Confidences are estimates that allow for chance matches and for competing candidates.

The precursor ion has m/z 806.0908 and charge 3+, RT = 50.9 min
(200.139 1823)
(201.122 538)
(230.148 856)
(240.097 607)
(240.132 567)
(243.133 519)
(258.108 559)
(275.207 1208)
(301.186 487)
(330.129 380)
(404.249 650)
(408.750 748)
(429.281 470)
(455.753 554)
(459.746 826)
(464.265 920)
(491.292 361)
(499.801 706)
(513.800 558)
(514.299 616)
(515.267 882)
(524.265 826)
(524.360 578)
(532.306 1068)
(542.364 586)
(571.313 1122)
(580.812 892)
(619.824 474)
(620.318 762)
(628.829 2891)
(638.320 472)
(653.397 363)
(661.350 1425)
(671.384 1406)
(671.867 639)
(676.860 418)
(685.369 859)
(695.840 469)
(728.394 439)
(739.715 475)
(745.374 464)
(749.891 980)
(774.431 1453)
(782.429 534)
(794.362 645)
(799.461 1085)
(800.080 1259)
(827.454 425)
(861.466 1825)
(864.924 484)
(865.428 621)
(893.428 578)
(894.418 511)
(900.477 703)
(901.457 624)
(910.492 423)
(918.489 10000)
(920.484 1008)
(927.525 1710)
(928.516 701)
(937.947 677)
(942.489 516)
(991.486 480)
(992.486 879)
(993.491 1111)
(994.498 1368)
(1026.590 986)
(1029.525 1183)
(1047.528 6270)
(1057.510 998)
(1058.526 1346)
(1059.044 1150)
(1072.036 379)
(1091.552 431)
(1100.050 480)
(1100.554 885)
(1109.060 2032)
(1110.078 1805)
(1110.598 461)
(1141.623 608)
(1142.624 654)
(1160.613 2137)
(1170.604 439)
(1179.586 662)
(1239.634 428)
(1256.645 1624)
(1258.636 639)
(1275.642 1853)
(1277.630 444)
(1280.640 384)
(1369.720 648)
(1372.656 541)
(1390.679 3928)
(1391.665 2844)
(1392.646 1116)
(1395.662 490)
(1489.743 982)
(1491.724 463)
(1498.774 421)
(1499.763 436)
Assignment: AKTKLEQQVDDLEGSLEQEKK
ID confidence: very high, 99%
Calculated monoisotopic mass: 2415.2493 Da | Error: +0.5 ppm | Bond coverage: 17 of 20 | Neutral mass: 2415.251 Da
Annotated peaks: b(2) 200.139; int SL 201.122; int KT 230.148; int EQ-H2O 240.097; int LE 243.133; int EQ 258.108; y(2) 275.207; b(3) 301.186; int VDD 330.129; y(3) 404.249; b(4) 429.281; b(8)-NH3 2+ 455.753; y(8) 2+ 459.746; b(8) 2+ 464.265; b(9) 2+ 513.800; y(4)-H2O 514.299; y(9)-H2O 2+ 515.267; y(9) 2+ 524.265; b(5)-H2O 524.360; y(4) 532.306; b(5) 542.364; b(10) 2+ 571.313; y(10) 2+ 580.812; b(11)-H2O 2+ 619.824; b(11)-NH3 2+ 620.318; b(11) 2+ 628.829; y(11) 2+ 638.320; b(6)-H2O 653.397; y(5) 661.350; b(12)-NH3 2+ 676.860; b(12) 2+ 685.369; y(12) 2+ 695.840; y(19) 3+ 739.715; y(13) 2+ 745.374; b(13) 2+ 749.891; y(6) 774.431; b(7)-NH3 782.429; b(7) 799.461; precursor-H2O 3+ 800.080; y(7) 861.466; y(15)-NH3 2+ 864.924; y(15)-NH3 2+ 13C 865.428; y(8)-H2O 900.477; y(8)-NH3 901.457; b(8)-NH3 910.492; y(8) 918.489; b(8) 927.525; y(16) 2+ 937.947; y(17) 2+ 994.498; b(9) 1026.590; y(9)-H2O 1029.525; y(9) 1047.528; y(18) 2+ 1058.526; y(19)-H2O 2+ 1100.050; y(19)-NH3 2+ 1100.554; y(19) 2+ 1109.060; b(10) 1141.623; b(10) 13C 1142.624; y(10) 1160.613; b(11)-NH3 1239.634; b(11) 1256.645; y(11) 1275.642; b(12) 1369.720; y(12)-H2O 1372.656; y(12) 1390.679; y(13) 1489.743; b(13) 1498.774

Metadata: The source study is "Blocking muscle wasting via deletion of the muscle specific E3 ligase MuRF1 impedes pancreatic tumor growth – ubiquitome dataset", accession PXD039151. Sample species: Mus musculus. Conditions of this sample: material: tibialis anterior muscle (pooled); extract: diGly (K-ε-GG) ubiquitin remnant peptide enrichment. Digest: trypsin. Fragmentation: HCD; instrument: Orbitrap Fusion Lumos.